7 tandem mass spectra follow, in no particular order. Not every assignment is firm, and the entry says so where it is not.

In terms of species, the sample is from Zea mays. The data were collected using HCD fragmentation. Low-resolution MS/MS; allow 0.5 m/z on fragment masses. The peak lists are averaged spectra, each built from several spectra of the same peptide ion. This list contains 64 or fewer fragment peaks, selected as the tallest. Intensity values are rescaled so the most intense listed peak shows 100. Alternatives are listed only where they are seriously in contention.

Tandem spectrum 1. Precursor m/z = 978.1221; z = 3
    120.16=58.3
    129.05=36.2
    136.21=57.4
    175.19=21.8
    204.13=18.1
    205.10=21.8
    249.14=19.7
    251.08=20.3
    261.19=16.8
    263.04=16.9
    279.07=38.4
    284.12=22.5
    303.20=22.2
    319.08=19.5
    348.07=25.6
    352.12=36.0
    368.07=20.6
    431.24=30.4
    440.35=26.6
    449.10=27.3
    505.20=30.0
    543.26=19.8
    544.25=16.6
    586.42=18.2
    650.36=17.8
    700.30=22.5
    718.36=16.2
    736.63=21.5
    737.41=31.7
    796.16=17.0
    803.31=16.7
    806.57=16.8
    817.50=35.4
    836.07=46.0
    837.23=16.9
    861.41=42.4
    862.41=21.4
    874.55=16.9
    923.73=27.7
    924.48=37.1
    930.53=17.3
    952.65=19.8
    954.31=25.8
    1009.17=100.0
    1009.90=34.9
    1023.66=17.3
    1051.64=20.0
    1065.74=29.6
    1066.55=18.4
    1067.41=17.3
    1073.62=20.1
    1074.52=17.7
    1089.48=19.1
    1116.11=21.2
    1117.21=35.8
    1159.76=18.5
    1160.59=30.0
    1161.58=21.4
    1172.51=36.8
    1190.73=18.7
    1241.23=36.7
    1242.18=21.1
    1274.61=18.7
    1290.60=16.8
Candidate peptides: {"FGFVTM[Oxidation]STAEEAN[Deamidated]AAVEALN[Deamidated]GTEVGDRK": 0.90}
Explained intensity: 27%
Assigned peaks:
    120.16=58.3 [imm F]
    129.05=36.2 [y1-H2O]
    136.21=57.4 [none]
    175.19=21.8 [none]
    204.13=18.1 [none]
    205.10=21.8 [b2]
    249.14=19.7 [none]
    251.08=20.3 [none]
    261.19=16.8 [none]
    263.04=16.9 [none]
    279.07=38.4 [none]
    284.12=22.5 [none]
    303.20=22.2 [y2]
    319.08=19.5 [none]
    348.07=25.6 [none]
    352.12=36.0 [b3]
    368.07=20.6 [none]
    431.24=30.4 [y8^2+]
    440.35=26.6 [none]
    449.10=27.3 [none]
    505.20=30.0 [none]
    543.26=19.8 [none]
    544.25=16.6 [none]
    586.42=18.2 [none]
    650.36=17.8 [none]
    700.30=22.5 [none]
    718.36=16.2 [none]
    736.63=21.5 [none]
    737.41=31.7 [b14^2+]
    796.16=17.0 [none]
    803.31=16.7 [none]
    806.57=16.8 [none]
    817.50=35.4 [none]
    836.07=46.0 [none]
    837.23=16.9 [none]
    861.41=42.4 [y8]
    862.41=21.4 [y8 13C]
    874.55=16.9 [none]
    923.73=27.7 [y18^2+]
    924.48=37.1 [none]
    930.53=17.3 [none]
    952.65=19.8 [none]
    954.31=25.8 [none]
    1009.17=100.0 [none]
    1009.90=34.9 [none]
    1023.66=17.3 [y20^2+]
    1051.64=20.0 [none]
    1065.74=29.6 [none]
    1066.55=18.4 [none]
    1067.41=17.3 [none]
    1073.62=20.1 [none]
    1074.52=17.7 [none]
    1089.48=19.1 [y10]
    1116.11=21.2 [none]
    1117.21=35.8 [y22^2+]
    1159.76=18.5 [none]
    1160.59=30.0 [y11]
    1161.58=21.4 [y11 13C]
    1172.51=36.8 [none]
    1190.73=18.7 [none]
    1241.23=36.7 [none]
    1242.18=21.1 [none]
    1274.61=18.7 [none]
    1290.60=16.8 [none]

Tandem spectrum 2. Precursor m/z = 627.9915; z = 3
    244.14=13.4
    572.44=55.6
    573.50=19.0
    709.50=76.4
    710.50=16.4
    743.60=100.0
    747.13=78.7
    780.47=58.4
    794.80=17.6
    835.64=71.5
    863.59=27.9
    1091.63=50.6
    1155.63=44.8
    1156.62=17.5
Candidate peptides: {"IVLAGDSAGGNM[Oxidation]AHNVAIR": 0.90}
Explained intensity: 71%
Assigned peaks:
    244.14=13.4 [none]
    572.44=55.6 [y5]
    573.50=19.0 [y5 13C]
    709.50=76.4 [y6]
    710.50=16.4 [y6 13C]
    743.60=100.0 [y15^2+]
    747.13=78.7 [none]
    780.47=58.4 [y7]
    794.80=17.6 [none]
    835.64=71.5 [y17^2+]
    863.59=27.9 [none]
    1091.63=50.6 [none]
    1155.63=44.8 [y11]
    1156.62=17.5 [y11 13C]

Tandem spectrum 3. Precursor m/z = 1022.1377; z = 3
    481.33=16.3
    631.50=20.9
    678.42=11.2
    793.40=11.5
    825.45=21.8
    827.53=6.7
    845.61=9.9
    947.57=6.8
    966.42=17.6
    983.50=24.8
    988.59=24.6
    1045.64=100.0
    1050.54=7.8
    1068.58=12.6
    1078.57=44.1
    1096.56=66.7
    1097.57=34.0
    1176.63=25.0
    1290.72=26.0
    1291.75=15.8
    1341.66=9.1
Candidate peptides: {"HDDISQEGTLPFGETM[Oxidation]NMGGSNVEILTR": 0.85, "something else": 0.15}
Explained intensity: 91%
Assigned peaks:
    481.33=16.3 [b4]
    631.50=20.9 [y5]
    678.42=11.2 [b6-H2O]
    793.40=11.5 [none]
    825.45=21.8 [b7]
    827.53=6.7 [y7-NH3]
    845.61=9.9 [none]
    947.57=6.8 [none]
    966.42=17.6 [b9-NH3]
    983.50=24.8 [b9]
    988.59=24.6 [y9]
    1045.64=100.0 [y10]
    1050.54=7.8 [none]
    1068.58=12.6 [a10]
    1078.57=44.1 [b10-H2O]
    1096.56=66.7 [b10]
    1097.57=34.0 [b10 13C]
    1176.63=25.0 [y11]
    1290.72=26.0 [y12]
    1291.75=15.8 [y12 13C]
    1341.66=9.1 [none]

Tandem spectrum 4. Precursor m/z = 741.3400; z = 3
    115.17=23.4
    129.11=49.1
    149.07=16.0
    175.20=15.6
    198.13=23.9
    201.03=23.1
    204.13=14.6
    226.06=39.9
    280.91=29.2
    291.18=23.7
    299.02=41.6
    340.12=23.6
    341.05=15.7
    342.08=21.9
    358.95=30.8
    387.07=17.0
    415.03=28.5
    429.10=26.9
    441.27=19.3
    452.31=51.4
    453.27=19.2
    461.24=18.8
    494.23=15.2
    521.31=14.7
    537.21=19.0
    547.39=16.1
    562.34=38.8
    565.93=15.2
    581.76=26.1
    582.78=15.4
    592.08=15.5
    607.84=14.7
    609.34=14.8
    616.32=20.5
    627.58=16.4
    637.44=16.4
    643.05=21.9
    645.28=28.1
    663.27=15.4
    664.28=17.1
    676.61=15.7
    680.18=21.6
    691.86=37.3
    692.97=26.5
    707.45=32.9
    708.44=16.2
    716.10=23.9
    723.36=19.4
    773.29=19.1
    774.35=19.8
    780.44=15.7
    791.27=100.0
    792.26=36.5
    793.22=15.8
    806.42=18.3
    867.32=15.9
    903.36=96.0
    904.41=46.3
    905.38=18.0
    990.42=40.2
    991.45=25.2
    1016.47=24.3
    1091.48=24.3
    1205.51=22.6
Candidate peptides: {"KSEGSSSQ[Deamidated]PQNTSPEDTGLSGK": 0.50, "KSEGSSSQPQN[Deamidated]TSPEDTGLSGK": 0.30, "KSEGSSSQPQ[Deamidated]NTSPEDTGLSGK": 0.20}
The peaks do not settle the modification site.
Assigned peaks for the first candidate:
    115.17=23.4 [none]
    129.11=49.1 [y1-H2O]
    149.07=16.0 [none]
    175.20=15.6 [none]
    198.13=23.9 [b2-H2O]
    201.03=23.1 [none]
    204.13=14.6 [y2]
    226.06=39.9 [none]
    280.91=29.2 [none]
    291.18=23.7 [y3]
    299.02=41.6 [none]
    340.12=23.6 [none]
    341.05=15.7 [none]
    342.08=21.9 [none]
    358.95=30.8 [none]
    387.07=17.0 [none]
    415.03=28.5 [none]
    429.10=26.9 [none]
    441.27=19.3 [none]
    452.31=51.4 [y9^2+]
    453.27=19.2 [none]
    461.24=18.8 [y5]
    494.23=15.2 [none]
    521.31=14.7 [none]
    537.21=19.0 [none]
    547.39=16.1 [none]
    562.34=38.8 [y6]
    565.93=15.2 [none]
    581.76=26.1 [none]
    582.78=15.4 [none]
    592.08=15.5 [none]
    607.84=14.7 [b12-H2O^2+]
    609.34=14.8 [none]
    616.32=20.5 [none]
    627.58=16.4 [none]
    637.44=16.4 [none]
    643.05=21.9 [none]
    645.28=28.1 [b7-H2O]
    663.27=15.4 [b7]
    664.28=17.1 [none]
    676.61=15.7 [none]
    680.18=21.6 [none]
    691.86=37.3 [none]
    692.97=26.5 [none]
    707.45=32.9 [none]
    708.44=16.2 [none]
    716.10=23.9 [y14^2+]
    723.36=19.4 [none]
    773.29=19.1 [b15^2+]
    774.35=19.8 [b8-H2O]
    780.44=15.7 [y15^2+]
    791.27=100.0 [none]
    792.26=36.5 [none]
    793.22=15.8 [none]
    806.42=18.3 [y8]
    867.32=15.9 [y17^2+]
    903.36=96.0 [y9]
    904.41=46.3 [y9 13C]
    905.38=18.0 [none]
    990.42=40.2 [y10]
    991.45=25.2 [y10 13C]
    1016.47=24.3 [none]
    1091.48=24.3 [y11]
    1205.51=22.6 [y12]

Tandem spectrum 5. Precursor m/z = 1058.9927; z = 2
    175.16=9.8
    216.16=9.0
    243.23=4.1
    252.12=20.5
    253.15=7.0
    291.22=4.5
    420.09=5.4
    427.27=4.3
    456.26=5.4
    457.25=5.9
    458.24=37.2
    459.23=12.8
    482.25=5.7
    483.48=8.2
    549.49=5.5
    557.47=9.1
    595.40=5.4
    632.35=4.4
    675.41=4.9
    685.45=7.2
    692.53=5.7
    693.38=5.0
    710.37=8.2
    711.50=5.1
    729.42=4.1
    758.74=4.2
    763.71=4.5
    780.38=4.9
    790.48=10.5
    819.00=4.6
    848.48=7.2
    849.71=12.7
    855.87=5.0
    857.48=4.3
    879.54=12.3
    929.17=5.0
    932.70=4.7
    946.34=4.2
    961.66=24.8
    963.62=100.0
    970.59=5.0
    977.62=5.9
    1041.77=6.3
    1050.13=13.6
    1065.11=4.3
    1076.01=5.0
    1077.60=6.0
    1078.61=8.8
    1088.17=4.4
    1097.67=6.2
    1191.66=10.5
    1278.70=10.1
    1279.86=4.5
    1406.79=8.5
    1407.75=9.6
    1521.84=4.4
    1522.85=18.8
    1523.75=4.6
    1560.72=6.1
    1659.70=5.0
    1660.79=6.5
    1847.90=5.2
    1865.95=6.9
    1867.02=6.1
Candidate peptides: {"HNTEIDESLTQ[Deamidated]YQVPADR": 0.85, "HNTEIDESLTQYQ[Deamidated]VPADR": 0.15}
The peaks do not settle the modification site.
Explained intensity: 41%
Assigned peaks for the first candidate:
    175.16=9.8 [y1]
    216.16=9.0 [none]
    243.23=4.1 [none]
    252.12=20.5 [b2]
    253.15=7.0 [none]
    291.22=4.5 [none]
    420.09=5.4 [none]
    427.27=4.3 [none]
    456.26=5.4 [none]
    457.25=5.9 [none]
    458.24=37.2 [y4]
    459.23=12.8 [y4 13C]
    482.25=5.7 [b4]
    483.48=8.2 [none]
    549.49=5.5 [none]
    557.47=9.1 [y5]
    595.40=5.4 [b5]
    632.35=4.4 [none]
    675.41=4.9 [none]
    685.45=7.2 [y6]
    692.53=5.7 [none]
    693.38=5.0 [none]
    710.37=8.2 [b6]
    711.50=5.1 [none]
    729.42=4.1 [none]
    758.74=4.2 [none]
    763.71=4.5 [none]
    780.38=4.9 [none]
    790.48=10.5 [none]
    819.00=4.6 [none]
    848.48=7.2 [y7]
    849.71=12.7 [none]
    855.87=5.0 [none]
    857.48=4.3 [none]
    879.54=12.3 [none]
    929.17=5.0 [none]
    932.70=4.7 [none]
    946.34=4.2 [none]
    961.66=24.8 [none]
    963.62=100.0 [none]
    970.59=5.0 [none]
    977.62=5.9 [y8]
    1041.77=6.3 [none]
    1050.13=13.6 [prec-H2O^2+]
    1065.11=4.3 [none]
    1076.01=5.0 [none]
    1077.60=6.0 [none]
    1078.61=8.8 [y9]
    1088.17=4.4 [none]
    1097.67=6.2 [none]
    1191.66=10.5 [y10]
    1278.70=10.1 [y11]
    1279.86=4.5 [y11 13C]
    1406.79=8.5 [none]
    1407.75=9.6 [y12]
    1521.84=4.4 [none]
    1522.85=18.8 [y13]
    1523.75=4.6 [y13 13C]
    1560.72=6.1 [b13]
    1659.70=5.0 [b14]
    1660.79=6.5 [none]
    1847.90=5.2 [y16-H2O]
    1865.95=6.9 [y16]
    1867.02=6.1 [y16 13C]

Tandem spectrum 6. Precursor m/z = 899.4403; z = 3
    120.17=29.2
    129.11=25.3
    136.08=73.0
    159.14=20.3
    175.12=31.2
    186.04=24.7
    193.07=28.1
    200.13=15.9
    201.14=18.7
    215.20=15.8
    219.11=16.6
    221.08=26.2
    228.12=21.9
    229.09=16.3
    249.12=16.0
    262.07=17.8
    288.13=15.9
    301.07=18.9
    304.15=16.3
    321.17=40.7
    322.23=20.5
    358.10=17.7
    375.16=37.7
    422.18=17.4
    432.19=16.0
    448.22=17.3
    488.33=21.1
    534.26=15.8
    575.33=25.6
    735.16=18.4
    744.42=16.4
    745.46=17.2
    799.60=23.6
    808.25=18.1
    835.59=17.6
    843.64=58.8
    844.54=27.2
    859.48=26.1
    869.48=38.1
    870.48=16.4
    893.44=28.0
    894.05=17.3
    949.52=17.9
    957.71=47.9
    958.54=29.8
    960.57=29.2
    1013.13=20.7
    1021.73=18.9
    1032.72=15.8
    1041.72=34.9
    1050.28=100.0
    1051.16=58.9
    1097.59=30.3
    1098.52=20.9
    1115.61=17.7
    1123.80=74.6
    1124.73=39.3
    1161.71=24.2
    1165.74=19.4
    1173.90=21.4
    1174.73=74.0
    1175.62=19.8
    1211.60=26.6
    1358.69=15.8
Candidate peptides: {"GAGYTFGQDIAQQ[Deamidated]FNHTNGLSLISR": 0.60, "GAGYTFGQ[Deamidated]DIAQQFNHTNGLSLISR": 0.20, "GAGYTFGQDIAQ[Deamidated]QFNHTNGLSLISR": 0.15}
The peaks do not settle the modification site.
Assigned peaks for the first candidate:
    120.17=29.2 [imm F]
    129.11=25.3 [b2]
    136.08=73.0 [imm Y]
    159.14=20.3 [none]
    175.12=31.2 [y1]
    186.04=24.7 [b3]
    193.07=28.1 [none]
    200.13=15.9 [none]
    201.14=18.7 [none]
    215.20=15.8 [none]
    219.11=16.6 [none]
    221.08=26.2 [none]
    228.12=21.9 [none]
    229.09=16.3 [none]
    249.12=16.0 [none]
    262.07=17.8 [y2]
    288.13=15.9 [y5^2+]
    301.07=18.9 [none]
    304.15=16.3 [none]
    321.17=40.7 [a4]
    322.23=20.5 [none]
    358.10=17.7 [none]
    375.16=37.7 [y3]
    422.18=17.4 [a5]
    432.19=16.0 [b5-H2O]
    448.22=17.3 [none]
    488.33=21.1 [y4]
    534.26=15.8 [none]
    575.33=25.6 [y5]
    735.16=18.4 [none]
    744.42=16.4 [y13^2+]
    745.46=17.2 [y7]
    799.60=23.6 [none]
    808.25=18.1 [none]
    835.59=17.6 [none]
    843.64=58.8 [y15^2+]
    844.54=27.2 [none]
    859.48=26.1 [y8]
    869.48=38.1 [none]
    870.48=16.4 [none]
    893.44=28.0 [prec-H2O^3+]
    894.05=17.3 [none]
    949.52=17.9 [none]
    957.71=47.9 [y17^2+]
    958.54=29.8 [none]
    960.57=29.2 [y9]
    1013.13=20.7 [y18-H2O^2+]
    1021.73=18.9 [none]
    1032.72=15.8 [none]
    1041.72=34.9 [y19-H2O^2+]
    1050.28=100.0 [y19^2+]
    1051.16=58.9 [none]
    1097.59=30.3 [y10]
    1098.52=20.9 [y10 13C]
    1115.61=17.7 [none]
    1123.80=74.6 [y20^2+]
    1124.73=39.3 [none]
    1161.71=24.2 [b22^2+]
    1165.74=19.4 [y21-H2O^2+]
    1173.90=21.4 [none]
    1174.73=74.0 [y21^2+]
    1175.62=19.8 [none]
    1211.60=26.6 [y11]
    1358.69=15.8 [y12]

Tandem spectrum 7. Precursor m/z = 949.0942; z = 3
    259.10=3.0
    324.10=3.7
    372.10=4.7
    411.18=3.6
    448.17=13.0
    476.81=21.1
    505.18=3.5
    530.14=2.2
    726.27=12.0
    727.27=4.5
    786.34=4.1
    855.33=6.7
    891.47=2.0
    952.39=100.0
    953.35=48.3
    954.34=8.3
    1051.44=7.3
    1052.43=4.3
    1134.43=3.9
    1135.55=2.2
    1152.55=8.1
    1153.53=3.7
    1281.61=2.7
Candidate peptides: {"IEETANQSNM[Oxidation]LTSEETVPEYDTATR": 0.90}
Explained intensity: 88%
Assigned peaks:
    259.10=3.0 [y2-NH3]
    324.10=3.7 [none]
    372.10=4.7 [b3]
    411.18=3.6 [none]
    448.17=13.0 [y4]
    476.81=21.1 [y8^2+]
    505.18=3.5 [none]
    530.14=2.2 [none]
    726.27=12.0 [y6]
    727.27=4.5 [y6 13C]
    786.34=4.1 [b7]
    855.33=6.7 [none]
    891.47=2.0 [none]
    952.39=100.0 [y8]
    953.35=48.3 [y8 13C]
    954.34=8.3 [none]
    1051.44=7.3 [y9]
    1052.43=4.3 [y9 13C]
    1134.43=3.9 [b10]
    1135.55=2.2 [none]
    1152.55=8.1 [y10]
    1153.53=3.7 [y10 13C]
    1281.61=2.7 [y11]